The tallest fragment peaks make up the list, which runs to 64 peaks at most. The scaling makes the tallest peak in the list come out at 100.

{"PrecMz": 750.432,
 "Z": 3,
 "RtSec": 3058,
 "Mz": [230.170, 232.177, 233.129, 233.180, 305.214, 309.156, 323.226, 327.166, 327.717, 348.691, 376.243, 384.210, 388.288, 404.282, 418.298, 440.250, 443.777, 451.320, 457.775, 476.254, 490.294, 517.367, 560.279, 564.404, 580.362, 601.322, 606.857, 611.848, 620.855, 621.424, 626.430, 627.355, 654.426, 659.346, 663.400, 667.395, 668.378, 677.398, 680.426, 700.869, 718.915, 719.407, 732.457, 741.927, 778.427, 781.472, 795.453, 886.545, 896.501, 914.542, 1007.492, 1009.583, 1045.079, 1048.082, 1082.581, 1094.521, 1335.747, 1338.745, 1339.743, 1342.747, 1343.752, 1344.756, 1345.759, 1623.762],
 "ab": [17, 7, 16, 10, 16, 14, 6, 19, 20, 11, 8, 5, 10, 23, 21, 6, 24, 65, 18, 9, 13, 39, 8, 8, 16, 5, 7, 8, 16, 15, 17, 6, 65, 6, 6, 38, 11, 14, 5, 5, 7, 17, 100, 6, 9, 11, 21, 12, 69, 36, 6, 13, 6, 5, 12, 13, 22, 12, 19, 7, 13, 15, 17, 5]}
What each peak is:
| m/z | ion |
|---|---|
| 451.320 | y1 +K(tmtpro) |
| 580.362 | y2 +E |
| 667.395 | y3 +S |
| 795.453 | y4 +Q |
| 896.501 | y5 +T |
| 1009.583 | y6 +I |
| 1335.747 | y9 +PTQ |
| 668.378 | y9^2+ |
| 404.282 | b1 +(tmtpro)-V |
| 517.367 | b2 +L |
| 654.426 | b3 +H |
| 327.717 | b3^2+ |
| 376.243 | b4^2+ +P |
| 914.542 | b5 +Y |
| 457.775 | b5^2+ |
| 620.855 | b8^2+ +PTQ |
| 677.398 | b9^2+ +I |
| 778.427 | y4-NH3 |
| 611.848 | b8-H2O^2+ |
| 718.915 | b10-H2O^2+ |
| 719.407 | b10-NH3^2+ |
| 626.430 | a3 |
| 886.545 | a5 |
| 309.156 | int(PTQ-H2O) |
| 327.166 | int(PTQ) |
| 440.250 | int(PTQI) |
| 305.214 | cleaved tag |
First choice: (tmtpro)-VLHPYPTQITQSEK(tmtpro)
Confidence: confident
Chemical formula: C90[13C]14H167N21[15N]4O29 | Explained intensity: 57% | Precursor neutral mass: 2248.274 Da

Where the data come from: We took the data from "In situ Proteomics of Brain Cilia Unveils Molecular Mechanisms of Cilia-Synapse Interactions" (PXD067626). Sample from Mus musculus. Recorded for this sample: extract: streptavidin-enriched biotinylated proteins; fraction: fraction 8. Proteolysis was carried out with trypsin. Fragmentation technique: HCD.